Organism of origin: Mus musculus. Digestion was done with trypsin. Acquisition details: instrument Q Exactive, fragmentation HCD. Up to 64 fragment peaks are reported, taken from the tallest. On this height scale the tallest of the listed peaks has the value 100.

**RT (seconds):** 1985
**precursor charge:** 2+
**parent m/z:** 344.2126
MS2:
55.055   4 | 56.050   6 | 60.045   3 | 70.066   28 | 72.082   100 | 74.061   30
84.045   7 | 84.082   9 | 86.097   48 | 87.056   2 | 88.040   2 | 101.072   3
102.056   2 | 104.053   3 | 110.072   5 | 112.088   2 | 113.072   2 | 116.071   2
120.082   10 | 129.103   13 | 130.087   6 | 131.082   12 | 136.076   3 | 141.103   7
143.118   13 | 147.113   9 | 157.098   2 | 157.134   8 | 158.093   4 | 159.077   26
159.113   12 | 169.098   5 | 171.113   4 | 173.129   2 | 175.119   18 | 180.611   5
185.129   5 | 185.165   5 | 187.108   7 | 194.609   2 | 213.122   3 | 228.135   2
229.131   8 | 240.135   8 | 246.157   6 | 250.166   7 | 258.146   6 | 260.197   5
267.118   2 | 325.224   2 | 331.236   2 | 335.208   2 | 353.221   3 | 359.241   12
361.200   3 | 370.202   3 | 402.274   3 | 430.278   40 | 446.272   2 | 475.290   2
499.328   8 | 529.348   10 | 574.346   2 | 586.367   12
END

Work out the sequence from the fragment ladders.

Precursor m/z 344.2126 at 2+ works out to 686.411 Da neutral mass.

y ladder, starting at 19.018 for water plus a proton, read from the C-terminus:
y1 175.119: +156.101 = R
y2 246.157: +71.038 = A
y3 359.241: +113.084 = L/I
y4 430.278: +71.037 = A
y5 529.348: +99.070 = V
y6 586.367: +57.019 = G
Subtracting the last y ion from MH+: 101.05 = T

Reading the b ions from the N-terminus, with a proton (1.007) as the start:
b2 159.077: +158.070 = perhaps A + S, or G + T (order unknown)
b3 258.146: +99.069 = V

The peptide in the match is TGVAIAR, at 686.408 Da by calculation. These steps cannot tell L from I.

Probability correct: 99%
Marked peaks: 175.119 y1+, 246.157 y2+, 359.241 y3+, 430.278 y4+, 529.348 y5+, 586.367 y6+, 159.077 b2+, 258.146 b3+, 158.093 y1-NH3+, 229.131 y2-NH3+, 240.135 b3-H2O+, 74.061 a1+, 131.082 a2+, 335.208 parent-H2O++, 129.103 GV-CO internal, 143.118 VA-CO internal, 157.098 GV internal, 157.134 AI-CO internal, 171.113 VA internal, 185.129 AI internal, 228.135 GVA internal, 72.082 imm. V, 86.097 imm. L/I, 112.088 imm. R-NH3